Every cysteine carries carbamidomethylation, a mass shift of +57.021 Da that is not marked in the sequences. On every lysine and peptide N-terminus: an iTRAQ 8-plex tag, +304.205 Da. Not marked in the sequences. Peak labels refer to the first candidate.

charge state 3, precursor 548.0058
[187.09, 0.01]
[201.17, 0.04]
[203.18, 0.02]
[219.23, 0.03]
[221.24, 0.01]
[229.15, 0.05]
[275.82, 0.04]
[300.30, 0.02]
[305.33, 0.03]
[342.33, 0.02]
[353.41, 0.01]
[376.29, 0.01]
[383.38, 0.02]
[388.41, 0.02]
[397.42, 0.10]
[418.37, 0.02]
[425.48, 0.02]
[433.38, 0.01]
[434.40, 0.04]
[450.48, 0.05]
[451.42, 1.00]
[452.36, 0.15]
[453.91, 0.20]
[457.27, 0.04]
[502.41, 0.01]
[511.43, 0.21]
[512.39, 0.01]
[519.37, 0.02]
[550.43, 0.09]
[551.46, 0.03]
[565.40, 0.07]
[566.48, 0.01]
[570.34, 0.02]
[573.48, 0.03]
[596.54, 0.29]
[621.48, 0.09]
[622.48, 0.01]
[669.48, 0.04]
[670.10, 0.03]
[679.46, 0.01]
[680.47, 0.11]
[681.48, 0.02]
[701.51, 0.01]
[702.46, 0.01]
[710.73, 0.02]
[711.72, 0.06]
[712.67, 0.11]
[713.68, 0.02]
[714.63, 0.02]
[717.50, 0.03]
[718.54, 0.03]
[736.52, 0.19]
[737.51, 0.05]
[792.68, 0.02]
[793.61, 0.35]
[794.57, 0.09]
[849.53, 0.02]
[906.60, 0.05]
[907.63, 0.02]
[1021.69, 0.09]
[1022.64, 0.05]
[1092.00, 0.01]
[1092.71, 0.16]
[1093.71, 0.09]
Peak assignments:
275.82	y2++
397.42	b4++
425.48	y5++
434.40	y1-NH3+
451.42	y1+
453.91	b5++
511.43	b6++
550.43	y2+
551.46	y2+ 13C
565.40	b2+
566.48	b2+ 13C
596.54	b8++
621.48	y3+
622.48	y3+ 13C
680.47	b3+
681.48	b3+ 13C
736.52	y4+
737.51	y4+ 13C
793.61	b4+
794.57	b4+ 13C
906.60	b5+
907.63	b5+ 13C
1021.69	b6+
1022.64	b6+ 13C
1092.71	b7+
1093.71	b7+ 13C
ID: FLDIIDAVK, almost certain
Mass error: -0.4 ppm
Explained intensity: 76%
Bonds covered: 7 of 8
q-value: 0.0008
Protein match: Zinc finger and BTB domain containing 41 (Zbtb41, A0ABK0LUC2)
Protein positions: 165-173

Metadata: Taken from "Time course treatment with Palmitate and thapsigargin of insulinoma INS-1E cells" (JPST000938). organism=Rattus rattus. Conditions of this sample: material: INS-1E insulinoma cells; strain: INS-1E. Protease for the digest: trypsin. Fragmentation was carried out by CID, with LTQ Orbitrap Velos as the instrument. Fragment m/z values are accurate only to about 0.5.